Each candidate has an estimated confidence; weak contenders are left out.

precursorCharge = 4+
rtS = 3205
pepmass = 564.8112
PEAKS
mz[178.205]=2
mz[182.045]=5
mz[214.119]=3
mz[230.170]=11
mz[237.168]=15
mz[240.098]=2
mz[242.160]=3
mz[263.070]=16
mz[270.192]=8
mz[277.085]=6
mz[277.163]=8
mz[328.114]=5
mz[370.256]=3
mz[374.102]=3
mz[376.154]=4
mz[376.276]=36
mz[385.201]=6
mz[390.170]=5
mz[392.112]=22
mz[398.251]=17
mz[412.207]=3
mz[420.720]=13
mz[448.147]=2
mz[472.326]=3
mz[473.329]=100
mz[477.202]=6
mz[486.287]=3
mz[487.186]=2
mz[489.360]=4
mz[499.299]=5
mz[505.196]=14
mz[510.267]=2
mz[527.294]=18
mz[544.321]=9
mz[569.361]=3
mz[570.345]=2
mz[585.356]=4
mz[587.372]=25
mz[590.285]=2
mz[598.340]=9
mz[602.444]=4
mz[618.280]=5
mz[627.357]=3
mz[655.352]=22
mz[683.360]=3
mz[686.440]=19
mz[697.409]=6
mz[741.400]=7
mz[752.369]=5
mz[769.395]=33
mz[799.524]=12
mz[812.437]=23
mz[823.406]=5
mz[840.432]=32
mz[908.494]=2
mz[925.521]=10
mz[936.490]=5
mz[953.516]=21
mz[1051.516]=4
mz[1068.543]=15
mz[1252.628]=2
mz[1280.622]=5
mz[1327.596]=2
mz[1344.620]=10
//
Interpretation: RLQEQNAIDM(+15.99)EIIVNPK(+229.16) - 0.99
Chemical formula: C94[13C]4H167N26[15N]O31S
Bond coverage: 14 of 16
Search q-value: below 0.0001
Protein's organism: Mus musculus
Matched peaks:
214.119: int VN
230.170: whole tag
237.168: y2++
263.070: int DM(+15.99)
270.192: b2+
277.085: int M(+15.99)E
370.256: a3+
374.102: int DM(+15.99)E-H2O
376.154: int IDM(+15.99)
376.276: y1+
385.201: b6++
390.170: int M(+15.99)EI
392.112: int DM(+15.99)E
398.251: b3+
412.207: b7-NH3++
420.720: b7++
473.329: y2+
499.299: a4+
505.196: int IDM(+15.99)E
510.267: b4-NH3+
527.294: b4+
569.361: y3-H2O+
570.345: y3-NH3+
587.372: y3+
627.357: a5+
655.352: b5+
686.440: y4+
741.400: a6+
752.369: b6-NH3+
769.395: b6+
799.524: y5+
812.437: a7+
823.406: b7-NH3+
840.432: b7+
925.521: a8+
936.490: b8-NH3+
953.516: b8+
1051.516: b9-NH3+
1068.543: b9+
1280.622: b11-CH4SO+
1327.596: b11-NH3+
1344.620: b11+

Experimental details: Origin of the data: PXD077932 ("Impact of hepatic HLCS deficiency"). The analysed material came from Mus musculus. Sample conditions: run type: fraction series; material: liver; genotype: Hlcs floxed; time: 24 h fasted; tmt mix: eGFP-injected control and iCre-injected Hlcs liver knockout; fraction: 22. The proteins had been digested by trypsin. Fragmentation was carried out by HCD, with Orbitrap Fusion Lumos as the instrument.